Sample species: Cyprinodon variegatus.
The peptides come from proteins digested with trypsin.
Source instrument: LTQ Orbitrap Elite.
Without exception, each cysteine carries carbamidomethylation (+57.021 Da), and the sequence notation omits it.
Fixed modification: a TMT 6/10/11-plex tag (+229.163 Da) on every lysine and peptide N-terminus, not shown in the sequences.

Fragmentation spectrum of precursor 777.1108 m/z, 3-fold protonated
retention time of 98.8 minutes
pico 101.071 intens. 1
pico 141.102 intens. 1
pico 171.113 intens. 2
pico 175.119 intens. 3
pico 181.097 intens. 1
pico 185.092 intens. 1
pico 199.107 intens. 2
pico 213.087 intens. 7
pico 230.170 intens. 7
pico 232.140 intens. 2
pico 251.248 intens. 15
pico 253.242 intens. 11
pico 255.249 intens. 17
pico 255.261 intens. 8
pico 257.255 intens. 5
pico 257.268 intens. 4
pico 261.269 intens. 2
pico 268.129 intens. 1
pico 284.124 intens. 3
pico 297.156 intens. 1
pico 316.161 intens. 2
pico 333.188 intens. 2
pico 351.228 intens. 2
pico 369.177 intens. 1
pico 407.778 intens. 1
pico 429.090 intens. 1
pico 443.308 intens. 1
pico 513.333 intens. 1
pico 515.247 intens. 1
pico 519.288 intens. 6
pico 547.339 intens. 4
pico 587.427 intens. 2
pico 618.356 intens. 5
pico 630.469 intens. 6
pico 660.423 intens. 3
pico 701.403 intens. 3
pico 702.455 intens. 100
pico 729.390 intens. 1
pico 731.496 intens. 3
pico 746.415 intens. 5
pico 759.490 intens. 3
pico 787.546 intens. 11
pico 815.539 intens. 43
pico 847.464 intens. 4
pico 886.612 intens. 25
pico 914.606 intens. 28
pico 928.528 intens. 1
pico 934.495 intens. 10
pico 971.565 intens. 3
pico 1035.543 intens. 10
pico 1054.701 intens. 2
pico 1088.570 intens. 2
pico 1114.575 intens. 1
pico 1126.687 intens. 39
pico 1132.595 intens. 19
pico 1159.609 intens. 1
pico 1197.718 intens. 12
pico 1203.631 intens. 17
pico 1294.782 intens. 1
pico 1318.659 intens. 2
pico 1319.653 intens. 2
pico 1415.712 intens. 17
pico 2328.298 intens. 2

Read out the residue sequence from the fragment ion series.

Neutral precursor mass: 2328.311 Da, from m/z 777.1108 at charge 3+.

y series | from C-terminus | start H2O + H+ (19.018):
y1 175.119: +156.101 = R
y2 232.140: +57.021 = G
y3 333.188: +101.048 = T
y5 519.288: +186.100 = tentatively S + V, order unknown
y6 618.356: +99.068 = V
y7 746.415: +128.059 = Q
y8 847.464: +101.049 = T
y9 934.495: +87.031 = S
y10 1035.543: +101.048 = T
y11 1132.595: +97.052 = P
y12 1203.631: +71.036 = A
y13 1318.659: +115.028 = D
y14 1415.712: +97.053 = P
What remains between the final y ion and the whole peptide (MH+)? 913.61 = a gap that this step does not resolve

b ladder as read from the N-terminus, with a proton (1.007) as the base:
b1 587.427: +586.420 = K(+229.16) with the terminal +229.16
b2 702.455: +115.028 = D
b3 815.539: +113.084 = L/I
b4 914.606: +99.067 = V
b6 1126.687: +212.081 = tentatively D + P, order unknown
b7 1197.718: +71.031 = A
b8 1294.782: +97.064 = P

The steps fix KDLVPDAPTSTQV[186.100]TGR, where a mass stands for residues that they leave open. Read L as L or I.

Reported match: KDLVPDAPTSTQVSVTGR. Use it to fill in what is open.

186.100: SV, 186.100 by calculation
Total: 2328.305 Da calculated, 2328.311 Da from the precursor.

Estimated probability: 0.99
Assignments:
175.119,y1
232.140,y2
333.188,y3
519.288,y5
618.356,y6
746.415,y7
847.464,y8
934.495,y9
1035.543,y10
1132.595,y11
1203.631,y12
1318.659,y13
1415.712,y14
587.427,b1
702.455,b2
815.539,b3
914.606,b4
1126.687,b6
1197.718,b7
1294.782,b8
316.161,y3-17
729.390,y7-17
1114.575,y11-18
787.546,a3
886.612,a4
171.113,int PT-28
181.097,int PT-18
185.092,int PD-28
199.107,int PT
213.087,int PD
284.124,int PDA
515.247,int PTSTQ
101.071,imm Q
230.170,intact tag
1319.653,y13 iso1